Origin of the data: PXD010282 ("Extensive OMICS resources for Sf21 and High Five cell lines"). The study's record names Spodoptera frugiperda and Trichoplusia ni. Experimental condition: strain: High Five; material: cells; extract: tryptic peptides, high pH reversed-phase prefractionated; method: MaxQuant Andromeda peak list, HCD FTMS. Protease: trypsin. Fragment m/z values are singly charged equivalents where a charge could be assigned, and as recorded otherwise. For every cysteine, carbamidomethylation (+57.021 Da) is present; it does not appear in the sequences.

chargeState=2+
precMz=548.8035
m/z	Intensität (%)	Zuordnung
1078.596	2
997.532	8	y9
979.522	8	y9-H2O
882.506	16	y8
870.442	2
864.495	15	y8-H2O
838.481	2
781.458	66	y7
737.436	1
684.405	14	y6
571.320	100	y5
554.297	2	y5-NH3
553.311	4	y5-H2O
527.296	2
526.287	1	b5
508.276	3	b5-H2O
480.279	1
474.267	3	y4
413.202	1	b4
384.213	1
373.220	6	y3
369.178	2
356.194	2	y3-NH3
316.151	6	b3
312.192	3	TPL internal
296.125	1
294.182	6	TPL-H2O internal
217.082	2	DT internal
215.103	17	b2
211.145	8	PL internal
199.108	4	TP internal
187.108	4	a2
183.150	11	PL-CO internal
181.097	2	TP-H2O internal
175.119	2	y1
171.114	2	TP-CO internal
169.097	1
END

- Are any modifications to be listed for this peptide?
  The answer is no.

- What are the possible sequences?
  VDTPLPTPTR
Conf.: high, 99%

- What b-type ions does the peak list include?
  b2, b3, b4 and b5.

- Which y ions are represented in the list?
  y1, y3, y4, y5, y6, y7, y8 and y9.

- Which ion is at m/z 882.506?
  m/z 882.506 represents y8, namely the last 8 residues (TPLPTPTR), charge 1+.

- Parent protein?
  Neurofilament heavy polypeptide-like isoform X1 (LOC113505738, A0A7E5WU28, Trichoplusia ni), residues 685 to 694.